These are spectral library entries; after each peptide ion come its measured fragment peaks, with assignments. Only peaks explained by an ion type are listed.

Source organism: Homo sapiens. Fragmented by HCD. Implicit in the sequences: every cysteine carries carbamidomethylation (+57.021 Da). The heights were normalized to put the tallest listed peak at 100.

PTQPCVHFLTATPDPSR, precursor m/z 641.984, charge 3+
171.113 17 a2
175.119 39 y1
181.097 9 b2-H2O
199.108 10 b2
258.091 11 PC internal
309.156 19 b3-H2O
327.166 7 b3
342.178 6 y3-NH3
357.160 10 PCV internal
359.204 100 y3
410.693 15 b7²⁺
494.217 9 PCVH internal
571.285 18 y5
672.328 8 y6
683.319 7 b6
743.370 12 y7
754.369 6 PCVHFL internal
799.394 17 y14²⁺
844.417 26 y8
854.917 8 y15-NH3²⁺
957.500 25 y9
1104.572 18 y10
1241.623 9 y11
Confidence: firm